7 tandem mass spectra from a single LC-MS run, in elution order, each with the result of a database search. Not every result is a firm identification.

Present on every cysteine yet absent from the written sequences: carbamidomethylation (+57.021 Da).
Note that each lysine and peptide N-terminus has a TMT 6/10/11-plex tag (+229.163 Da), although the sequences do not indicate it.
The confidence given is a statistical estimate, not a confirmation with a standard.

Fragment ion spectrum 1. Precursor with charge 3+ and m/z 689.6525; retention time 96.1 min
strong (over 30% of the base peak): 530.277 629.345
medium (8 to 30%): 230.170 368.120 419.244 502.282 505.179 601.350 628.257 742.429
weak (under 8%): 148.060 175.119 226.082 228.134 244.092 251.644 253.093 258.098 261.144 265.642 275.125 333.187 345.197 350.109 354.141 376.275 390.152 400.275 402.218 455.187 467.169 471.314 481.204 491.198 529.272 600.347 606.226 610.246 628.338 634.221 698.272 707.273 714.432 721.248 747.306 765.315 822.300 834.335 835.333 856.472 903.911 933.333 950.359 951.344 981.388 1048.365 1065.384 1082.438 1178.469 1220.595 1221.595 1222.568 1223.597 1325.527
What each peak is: 148.060 y1 +E; 261.144 y2 +L; 491.198 y4 +DD; 628.257 y5 +H; 765.315 y6 +H; 981.388 y8 +SQ[+0.9840]; 1082.438 y9 +T; 1325.527 y11 +NE; 345.197 b1 +D; 402.218 b2 +G; 530.277 b3 +Q; 629.345 b4 +V; 742.429 b5 +I; 856.472 b6 +N; 903.911 b14++; 610.246 y5-H2O; 747.306 y6-H2O; 502.282 a3; 601.350 a4; 714.432 a5; 226.082 NE-H2O internal; 228.134 QV internal; 244.092 NE internal; 253.093 HD internal; 275.125 HH internal; 354.141 SQ[+0.9840]H internal; 368.120 HDD internal; 390.152 HHD internal; 455.187 TSQ[+0.9840]H internal; 481.204 HDDL internal; 505.179 HHDD internal; 230.170 whole tag
Putative peptide: DGQVINETSQ[+0.9840]HHDDLE
Estimated probability: 95%
PTMs: deamidation on Q10; Calculated mass: 2065.9391 Da; Bonds covered: 13 of 15; From protein: Vimentin (VIM, P08670); Taxon: Homo sapiens; Precursor neutral mass: 2065.936 Da; Stretches of unproven order: S9-Q10

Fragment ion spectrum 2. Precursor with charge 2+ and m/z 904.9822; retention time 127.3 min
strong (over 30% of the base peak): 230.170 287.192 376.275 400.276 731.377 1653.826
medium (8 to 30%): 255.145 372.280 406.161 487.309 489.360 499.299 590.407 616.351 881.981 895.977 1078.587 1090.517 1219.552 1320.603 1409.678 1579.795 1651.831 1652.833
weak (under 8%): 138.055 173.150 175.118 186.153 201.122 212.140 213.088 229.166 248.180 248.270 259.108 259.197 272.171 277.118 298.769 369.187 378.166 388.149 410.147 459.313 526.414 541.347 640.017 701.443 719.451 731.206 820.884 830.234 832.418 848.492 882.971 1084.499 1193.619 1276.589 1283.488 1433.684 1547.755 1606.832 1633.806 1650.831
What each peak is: 376.275 y1 +K; 489.360 y2 +L; 590.407 y3 +T; 719.451 y4 +E; 848.492 y5 +E; 1078.587 y7 +TT[+27.9949]; 1193.619 y8 +D; 1409.678 y10 +SE; 287.192 b1 +G; 400.276 b2 +L; 487.309 b3 +S; 616.351 b4 +E; 731.377 b5 +D; 832.418 b6 +T; 1090.517 b8 +T[+27.9949]E; 1219.552 b9 +E; 1320.603 b10 +T; 1433.684 b11 +L; 701.443 y4-H2O; 259.197 a1; 372.280 a2; 459.313 a3; 895.977 parent-H2O++; 201.122 LS internal; 230.170 whole tag
Putative peptide: GLSEDTT[+27.9949]EETLK
Estimated probability: 80%
Also possible: GLSEDT[+27.9949]TEETLK - 10%
From protein: Nucleolin (NCL, P19338); Taxon: Homo sapiens; Precursor neutral mass: 1807.950 Da

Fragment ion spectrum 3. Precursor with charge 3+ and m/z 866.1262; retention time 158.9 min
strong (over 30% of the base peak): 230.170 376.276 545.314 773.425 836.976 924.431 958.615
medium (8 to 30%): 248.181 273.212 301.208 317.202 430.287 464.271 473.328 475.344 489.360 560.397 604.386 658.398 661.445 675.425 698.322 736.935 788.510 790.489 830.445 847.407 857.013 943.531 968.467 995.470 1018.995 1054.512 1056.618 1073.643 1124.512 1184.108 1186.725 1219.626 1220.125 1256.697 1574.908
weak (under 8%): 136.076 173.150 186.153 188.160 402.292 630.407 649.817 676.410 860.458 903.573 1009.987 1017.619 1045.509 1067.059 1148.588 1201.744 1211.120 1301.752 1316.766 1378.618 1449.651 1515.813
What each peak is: 376.276 y1 +K; 489.360 y2 +I; 560.397 y3 +A; 661.445 y4 +T; 790.489 y5 +E; 903.573 y6 +I; 1017.619 y7 +N; 1201.744 y9 +AL; 1316.766 y10 +D; 736.935 y11++ +R; 836.976 y13++ +AE; 1067.059 y17++; 1148.588 y18++ +Y; 301.208 b1 +A; 464.271 b2 +Y; 924.431 b6; 995.470 b7 +A; 1124.512 b8 +E; 698.322 b10++ +RD; 847.407 b13++ +ALN; 968.467 b15++ +IE; 1018.995 b16++ +T; 1054.512 b17++ +A; 1378.618 b10-NH3; 1449.651 b11-NH3; 1009.987 b16-H2O++; 1045.509 b17-H2O++; 273.212 a1; 860.458 parent-NH3+++; 136.076 imm Y; 230.170 whole tag
Putative peptide: AYTN[-17.0265]FDAERDALNIETAIK
Estimated probability: 70%
Precursor neutral mass: 2595.357 Da

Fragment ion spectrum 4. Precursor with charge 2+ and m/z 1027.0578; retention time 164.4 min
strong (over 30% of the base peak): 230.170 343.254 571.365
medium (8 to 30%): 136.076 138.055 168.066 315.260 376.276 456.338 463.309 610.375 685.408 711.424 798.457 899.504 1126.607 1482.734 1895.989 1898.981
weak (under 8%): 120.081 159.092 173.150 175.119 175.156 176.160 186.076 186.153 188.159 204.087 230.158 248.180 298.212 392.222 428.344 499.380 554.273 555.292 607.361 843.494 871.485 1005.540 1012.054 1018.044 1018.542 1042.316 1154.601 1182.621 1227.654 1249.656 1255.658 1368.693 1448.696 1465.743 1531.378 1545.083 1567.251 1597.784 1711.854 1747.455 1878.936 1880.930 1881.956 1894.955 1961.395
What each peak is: 376.276 y1 +K; 463.309 y2 +S; 610.375 y3 +F; 711.424 y4 +T; 798.457 y5 +S; 899.504 y6 +T; 1182.621 y9 +D[-18.0106]SV; 1368.693 y10 +W; 1482.734 y11 +N; 1597.784 y12 +D; 343.254 b1 +L; 456.338 b2 +L; 571.365 b3 +D; 685.408 b4 +N; 871.485 b5 +W; 1154.601 b8 +D[-18.0106]SV; 1255.658 b9 +T; 315.260 a1; 428.344 a2; 843.494 a5; 1126.607 a8; 1227.654 a9; 1018.044 parent-H2O++; 1018.542 parent-NH3++; 120.081 imm F; 159.092 imm W; 230.170 whole tag
Putative peptide: LLDNWD[-18.0106]SVTSTFSK
Estimated probability: 65%
Also possible: LLDNWDS[-18.0106]VTSTFSK - 25%
From protein: Apolipoprotein A-I (APOA1, P02647); Taxon: Homo sapiens; Precursor neutral mass: 2052.101 Da

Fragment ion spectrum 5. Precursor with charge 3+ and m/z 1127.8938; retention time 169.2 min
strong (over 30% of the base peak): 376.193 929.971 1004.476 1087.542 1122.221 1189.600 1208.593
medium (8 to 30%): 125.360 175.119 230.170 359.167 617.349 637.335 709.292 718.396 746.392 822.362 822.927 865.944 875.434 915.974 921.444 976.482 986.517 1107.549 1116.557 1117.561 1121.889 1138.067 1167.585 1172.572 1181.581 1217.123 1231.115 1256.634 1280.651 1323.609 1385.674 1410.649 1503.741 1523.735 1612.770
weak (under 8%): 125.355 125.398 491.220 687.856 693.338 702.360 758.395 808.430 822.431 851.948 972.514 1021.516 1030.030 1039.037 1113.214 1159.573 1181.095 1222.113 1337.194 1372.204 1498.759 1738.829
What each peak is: 175.119 y1 +R; 376.193 y3 +NS; 491.220 y4 +D; 709.292 y6 +SM; 921.444 y8 +VL; 1107.549 y10 +SV; 1208.593 y11 +T; 1323.609 y12 +D; 1410.649 y13 +S; 1523.735 y14 +I; 1738.829 y16 +SQ; 1189.600 y21++; 617.349 b3 +Q[-17.0265]LY; 746.392 b4 +E; 875.434 b5 +E; 1004.476 b6 +E; 1117.561 b7 +I; 637.335 b8++ +R; 758.395 b10++ +EL; 822.431 b11++ +Q; 865.944 b12++ +S; 929.971 b13++ +Q; 986.517 b14++ +I; 1030.030 b15++ +S; 1087.542 b16++ +D; 1138.067 b17++ +T; 1181.581 b18++ +S; 1231.115 b19++ +V; 1280.651 b20++ +V; 1337.194 b21++ +L; 1503.741 b24++ +SMD; 359.167 y3-NH3; 1181.095 y21-NH3++; 1256.634 b8-NH3; 1385.674 b9-NH3; 693.338 b9-NH3++; 1498.759 b10-NH3; 1021.516 b15-NH3++; 1172.572 b18-H2O++; 1222.113 b19-H2O++; 1372.204 b22-NH3++; 718.396 a4; 976.482 a6; 1121.889 parent-H2O+++; 1122.221 parent-NH3+++; 230.170 whole tag; 822.927 b11++ isotope
Putative peptide: Q[-17.0265]LYEEEIRELQSQISDTSVVLSMDNSR
Estimated probability: 70%
Precursor neutral mass: 3380.660 Da

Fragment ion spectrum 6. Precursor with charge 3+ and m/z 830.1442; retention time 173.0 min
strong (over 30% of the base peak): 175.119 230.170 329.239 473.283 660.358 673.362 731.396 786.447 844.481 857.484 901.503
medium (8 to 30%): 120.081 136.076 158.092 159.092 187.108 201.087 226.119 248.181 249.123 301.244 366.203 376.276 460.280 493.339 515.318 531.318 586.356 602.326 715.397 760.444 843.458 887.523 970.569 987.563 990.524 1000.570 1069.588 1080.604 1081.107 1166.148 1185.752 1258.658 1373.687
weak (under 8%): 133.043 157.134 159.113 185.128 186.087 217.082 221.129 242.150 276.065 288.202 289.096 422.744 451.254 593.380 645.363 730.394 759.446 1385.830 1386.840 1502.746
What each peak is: 376.276 y1 +K; 493.339 y6++; 1185.752 y8 +AE; 593.380 y8++; 1385.830 y10 +AE; 887.523 y14++; 987.563 y16++ +AE; 1080.604 y17++ +W; 329.239 b1 +V; 515.318 b2 +W; 586.356 b3 +A; 715.397 b4 +E; 843.458 b6 +AG; 990.524 b7 +F; 301.244 a1; 120.081 imm F; 159.092 imm W; 230.170 whole tag; 1081.107 y17++ isotope; 1386.840 y10 isotope
Putative peptide: VWAEAGFLAEAELLNLRK
Estimated probability: 90%
PTMs: only the fixed ones; Calculated mass: 2487.4255 Da; Bonds covered: 10 of 17; From protein: Transketolase (TKT, P29401); Taxon: Homo sapiens; Precursor neutral mass: 2487.411 Da; Peptide ends: one end was not made by the enzyme; Stretches of unproven order: A5-G6, A9-E10, A11-E12, L13-R17

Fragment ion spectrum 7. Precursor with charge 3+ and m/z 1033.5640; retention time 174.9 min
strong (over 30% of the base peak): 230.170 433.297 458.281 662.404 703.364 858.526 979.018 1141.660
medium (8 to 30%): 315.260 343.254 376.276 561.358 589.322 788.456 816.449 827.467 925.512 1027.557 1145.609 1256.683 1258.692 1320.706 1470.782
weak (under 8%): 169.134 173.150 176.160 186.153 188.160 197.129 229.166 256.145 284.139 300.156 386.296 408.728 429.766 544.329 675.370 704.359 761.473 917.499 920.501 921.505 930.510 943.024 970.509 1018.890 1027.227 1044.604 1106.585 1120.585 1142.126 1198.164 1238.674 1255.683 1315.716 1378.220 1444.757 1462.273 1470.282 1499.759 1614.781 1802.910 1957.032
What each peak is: 376.276 y1 +K; 433.297 y2 +G; 561.358 y3 +Q; 662.404 y4 +T; 761.473 y5 +V; 858.526 y6 +P; 429.766 y6++; 1044.604 y7 +W; 1141.660 y8 +P; 1256.683 y9 +D; 827.467 y12++ +LQR; 920.501 y14++ +GE; 1198.164 y19++; 1320.706 y21++ +MN; 1378.220 y22++ +D; 343.254 b1 +I; 458.281 b2 +D; 589.322 b3 +M; 703.364 b4 +N; 816.449 b5 +L; 917.499 b6 +T; 1145.609 b8 +DL; 1258.692 b9 +L; 1315.716 b10 +G; 1444.757 b11 +E; 921.505 b14++ +LQR; 1957.032 b15 +D; 979.018 b15++; 1120.585 b17++ +PW; 544.329 y3-NH3; 1238.674 y9-H2O; 970.509 b15-NH3++; 315.260 a1; 675.370 a4; 788.456 a5; 1027.227 parent-H2O+++; 169.134 PV-CO internal; 197.129 PV internal; 256.145 PW-CO internal; 284.139 PW internal; 300.156 LGE internal; 230.170 whole tag; 1027.557 parent-H2O+++ isotope
Putative peptide: IDMNLTDLLGELQRDPWPVTQGK picked at isotope +1
Estimated probability: 99%
PTMs: only the fixed ones; Calculated mass: 3096.6684 Da; Bonds covered: 19 of 22; From protein: Protein transport protein Sec23B (SEC23B, Q15437); Taxon: Homo sapiens; Precursor neutral mass: 3097.670 Da (M+1 peak); Stretches of unproven order: D7-L8, L12-R14

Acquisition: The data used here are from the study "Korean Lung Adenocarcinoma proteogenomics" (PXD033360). The sample was obtained from Homo sapiens. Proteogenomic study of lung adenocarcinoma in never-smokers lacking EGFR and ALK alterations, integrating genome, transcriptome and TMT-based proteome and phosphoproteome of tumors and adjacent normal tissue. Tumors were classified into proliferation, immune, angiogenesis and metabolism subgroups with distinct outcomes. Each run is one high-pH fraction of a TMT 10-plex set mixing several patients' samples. The sample: material: lung tissue; clinical group: never-smoker lung adenocarcinoma without EGFR or ALK alteration; extract: tryptic peptides, high-pH reversed-phase fraction, global proteome; fraction: 10. Proteolysis was carried out with trypsin. Mass spectrometer: Q Exactive. Fragmentation method: HCD.